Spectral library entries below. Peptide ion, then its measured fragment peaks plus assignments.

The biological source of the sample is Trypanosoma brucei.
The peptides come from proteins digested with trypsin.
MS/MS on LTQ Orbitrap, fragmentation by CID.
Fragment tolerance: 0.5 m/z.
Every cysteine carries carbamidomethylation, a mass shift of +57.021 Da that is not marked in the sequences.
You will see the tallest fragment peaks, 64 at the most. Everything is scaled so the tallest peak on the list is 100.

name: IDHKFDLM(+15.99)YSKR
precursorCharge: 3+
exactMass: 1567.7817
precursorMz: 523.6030
mzs: [175.3,294.3,298.2,350.9,365.9,375.5,389.6,390.4,407.4,409.3,414.2,414.9,420.4,423.2,426.5,427.1,442.0,447.7,458.3,466.0,467.8,468.5,475.4,476.8,478.0,479.8,486.0,490.3,494.1,496.5,497.4,498.3,500.2,501.5,502.5,505.2,506.1,506.9,508.1,509.5,511.9,514.2,515.0,538.3,553.2,581.3,590.5,602.5,624.9,629.7,639.0,671.0,689.0,698.3,700.4,728.3,738.3,748.4,752.2,756.4,758.5,760.3,899.6,908.5]
intensities: [3,8,5,3,3,5,5,3,36,6,20,9,3,10,15,3,4,100,4,2,7,3,3,10,6,6,7,8,4,62,5,3,5,5,28,10,14,3,4,4,69,14,7,4,9,3,2,15,3,3,4,14,8,3,3,5,8,3,12,5,5,3,3,6]
ion: [null,null,null,null,null,null,null,null,"y6++",null,null,null,null,"b10+++","b7-H2O++",null,null,"y10+++",null,null,null,null,null,null,null,null,null,null,null,null,null,null,null,null,null,null,null,null,null,null,null,null,null,"y8++","y4",null,null,"y9++",null,null,null,"y10++","b11-H2O++",null,"y5",null,"b6-H2O",null,null,"b6",null,null,null,null]
Match confidence: secure, 99%

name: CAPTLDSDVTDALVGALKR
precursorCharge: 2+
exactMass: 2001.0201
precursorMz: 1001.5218
mzs: [416.4,427.3,487.4,508.3,544.4,545.4,572.2,611.3,629.3,640.5,641.2,643.5,658.3,673.1,677.2,728.4,730.3,731.0,756.6,787.3,825.2,827.6,828.6,843.2,860.2,877.2,886.3,887.2,941.5,942.5,943.7,944.5,947.6,948.2,959.4,983.9,984.6,1043.6,1044.7,1045.7,1141.8,1142.7,1143.7,1157.4,1158.5,1175.4,1176.6,1191.7,1229.3,1230.0,1246.4,1257.6,1258.7,1267.7,1290.0,1342.4,1344.7,1345.7,1346.9,1459.7,1461.0,1572.9,1770.9,1772.1]
intensities: [3,19,3,5,21,5,3,3,4,4,4,14,3,19,3,3,4,3,7,4,3,63,22,7,3,6,100,6,3,20,11,7,3,4,3,26,11,26,5,3,3,28,7,8,3,13,3,3,3,3,2,12,4,2,7,6,24,17,3,16,8,4,3,7]
ion: ["y3",null,"y4",null,"y5","y5 13C",null,null,"y12++",null,null,"y6","b6","y13++",null,null,null,null,"y7",null,null,"y8","y8 13C",null,"b8",null,"y17++",null,"b9-H2O","y9","y9 13C",null,null,null,"b9",null,null,"y10","y10 13C",null,null,"y11","y11 13C","b11-H2O","b11-H2O 13C","b11","b11 13C",null,null,null,"b12","y12","y12 13C",null,null,null,"y13","y13 13C",null,"y14",null,"y15","y17",null]
Match confidence: secure, 99%

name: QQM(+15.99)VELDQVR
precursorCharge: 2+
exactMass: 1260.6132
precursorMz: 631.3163
mzs: [222.2,274.2,376.3,384.4,387.2,402.3,458.1,486.1,487.0,503.3,517.3,518.5,551.2,590.7,608.6,612.8,614.0,615.2,616.3,618.9,619.9,622.5,728.3,729.1,759.4,760.5,823.1,842.4,843.2,858.5,859.7,1005.5,1070.3,1071.4]
intensities: [1,2,1,1,8,12,6,6,2,3,11,2,1,19,1,4,15,9,2,1,1,100,3,1,16,2,1,4,3,5,3,2,3,2]
ion: [null,"y2",null,null,"b3-NH3","y3",null,null,null,null,"y4",null,null,null,null,null,null,null,null,null,null,"precursor-H2O++","b6-NH3","b6-NH3 13C","y6","y6 13C",null,"b7-H2O",null,"y7","y7 13C",null,null,null]
Match confidence: secure, 99%

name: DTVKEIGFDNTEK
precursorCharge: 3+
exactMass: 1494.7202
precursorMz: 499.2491
mzs: [189.1,217.2,298.2,303.8,316.1,321.3,329.7,343.1,347.9,358.2,363.2,372.4,376.7,377.4,384.4,385.2,397.0,405.8,412.0,420.7,423.0,427.8,431.9,436.9,442.5,445.6,446.4,451.2,462.7,465.8,473.1,474.3,477.9,479.4,481.0,482.0,487.4,490.0,491.0,516.7,573.3,581.8,588.4,589.4,591.0,606.2,607.1,612.5,631.7,640.4,641.0,666.5,668.7,686.2,690.6,695.9,725.4,743.5,744.4,753.4,754.5,810.3,811.4,890.6]
intensities: [6,8,3,6,4,4,15,4,4,4,10,5,4,53,5,6,6,12,7,5,4,4,8,14,7,9,6,4,10,4,8,4,15,7,19,11,40,23,25,4,6,4,6,6,40,38,5,4,8,100,23,7,4,9,4,4,11,26,5,25,6,14,4,4]
ion: [null,"b2","b3-H2O",null,"b3",null,null,null,null,null,"b7-H2O++","b7++",null,"y6++ or y3",null,null,null,"y7++",null,null,null,null,null,"b8-H2O++",null,"b8++",null,null,"y8++",null,"y4-H2O",null,null,null,null,null,null,null,"y4",null,"b5",null,null,null,"y10++","y5","y5 13C",null,null,"y11++",null,null,null,"b6",null,null,"b7-H2O","b7","b7 13C","y6","y6 13C","y7","y7 13C","b8"]
Match confidence: secure, 99%

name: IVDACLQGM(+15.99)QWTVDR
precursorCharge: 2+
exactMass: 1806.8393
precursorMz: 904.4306
mzs: [290.1,316.2,387.4,389.1,458.3,490.3,514.4,573.4,588.1,603.3,669.8,672.3,676.5,691.1,692.3,732.7,741.0,760.7,782.4,789.4,798.3,800.3,804.3,810.7,820.4,823.7,830.9,832.9,835.7,860.0,864.7,872.5,877.4,880.5,886.3,944.4,992.2,1008.4,1009.1,1048.3,1118.7,1119.7,1120.8,1131.5,1132.7,1136.6,1137.7,1207.1,1249.6,1251.6,1288.3,1290.9,1318.4,1401.4,1402.7,1409.8,1483.6,1500.3,1518.4,1519.2,1520.0,1574.7,1633.6,1635.1]
intensities: [5,4,5,7,4,16,4,6,5,5,5,5,32,6,8,5,17,4,11,9,12,29,16,6,4,7,5,5,5,5,7,6,4,4,19,6,4,100,6,6,3,6,4,5,9,44,12,5,21,4,6,8,18,7,5,13,5,8,21,11,4,5,8,4]
ion: ["y2",null,null,"y3",null,"y4",null,null,null,null,null,"b6","y5",null,null,null,"y12++",null,"b7-H2O","y13-H2O++","y13++","b7","y6",null,null,null,null,null,null,null,null,null,null,null,null,null,null,"y8",null,null,null,null,null,null,"b10","y9","y9 13C",null,"y10",null,null,null,"b11",null,"b12-NH3","y11",null,null,"b13",null,null,null,"b14",null]
Match confidence: secure, 99%

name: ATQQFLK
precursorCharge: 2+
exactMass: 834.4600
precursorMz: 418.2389
mzs: [147.2,173.1,201.1,243.1,260.2,266.0,273.2,283.6,301.1,304.3,323.7,324.9,329.8,332.4,339.3,342.0,342.6,344.9,346.8,349.5,359.3,360.6,361.5,365.3,369.4,374.5,382.8,386.4,387.3,388.4,389.5,393.9,395.1,395.9,397.4,398.4,399.9,400.9,401.9,403.3,404.6,405.9,407.3,409.1,409.9,477.9,499.2,526.5,535.4,541.4,547.4,550.2,558.2,559.3,575.5,576.3,634.3,635.4,646.5,663.3,664.4,671.4,672.2,689.4]
intensities: [2,9,3,1,2,1,1,1,3,1,4,4,2,13,1,3,2,1,2,1,2,2,3,2,1,1,11,1,2,1,2,2,2,3,1,2,5,9,3,3,1,1,1,100,17,1,1,2,8,2,2,2,2,2,2,2,20,6,2,32,6,2,2,6]
ion: [null,"b2",null,null,"y2",null,null,null,"b3",null,null,null,null,"y5++",null,null,null,null,null,null,null,null,null,null,null,null,"y6++",null,null,null,null,null,null,null,null,null,null,null,null,null,null,null,null,"precursor-H2O++",null,null,null,null,"y4",null,null,null,null,null,null,null,null,null,null,"y5","y5 13C",null,null,"b6"]
Match confidence: secure, 99%